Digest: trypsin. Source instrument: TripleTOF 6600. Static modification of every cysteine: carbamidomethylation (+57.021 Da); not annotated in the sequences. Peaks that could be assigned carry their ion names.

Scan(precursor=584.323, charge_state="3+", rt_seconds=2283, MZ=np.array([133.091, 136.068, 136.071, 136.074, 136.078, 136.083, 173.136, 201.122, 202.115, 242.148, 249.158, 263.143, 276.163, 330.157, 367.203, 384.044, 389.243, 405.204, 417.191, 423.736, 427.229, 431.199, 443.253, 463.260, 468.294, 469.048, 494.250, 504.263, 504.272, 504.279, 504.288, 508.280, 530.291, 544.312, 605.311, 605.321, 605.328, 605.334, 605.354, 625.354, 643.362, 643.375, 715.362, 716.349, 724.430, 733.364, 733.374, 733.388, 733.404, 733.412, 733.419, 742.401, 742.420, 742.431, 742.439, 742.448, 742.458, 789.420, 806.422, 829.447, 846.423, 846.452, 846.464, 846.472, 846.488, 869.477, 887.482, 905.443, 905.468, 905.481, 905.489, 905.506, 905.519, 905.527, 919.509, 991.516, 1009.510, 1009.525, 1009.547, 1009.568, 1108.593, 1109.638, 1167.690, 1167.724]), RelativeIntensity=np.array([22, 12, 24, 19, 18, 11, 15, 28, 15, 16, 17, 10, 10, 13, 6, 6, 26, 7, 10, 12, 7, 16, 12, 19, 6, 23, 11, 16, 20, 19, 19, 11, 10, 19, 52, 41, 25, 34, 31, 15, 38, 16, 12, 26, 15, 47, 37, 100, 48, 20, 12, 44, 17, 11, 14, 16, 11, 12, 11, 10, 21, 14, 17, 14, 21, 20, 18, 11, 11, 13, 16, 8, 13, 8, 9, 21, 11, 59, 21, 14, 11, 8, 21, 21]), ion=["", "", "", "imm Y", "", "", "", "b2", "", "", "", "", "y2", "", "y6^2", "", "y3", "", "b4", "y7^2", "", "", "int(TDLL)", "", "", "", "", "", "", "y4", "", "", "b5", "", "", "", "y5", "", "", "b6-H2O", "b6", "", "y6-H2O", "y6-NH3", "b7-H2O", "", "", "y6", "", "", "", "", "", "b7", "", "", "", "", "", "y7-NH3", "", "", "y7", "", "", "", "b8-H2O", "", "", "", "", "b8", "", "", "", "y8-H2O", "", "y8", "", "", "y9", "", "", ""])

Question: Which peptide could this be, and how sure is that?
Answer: VTTDLLVYLQTDLTR (99%)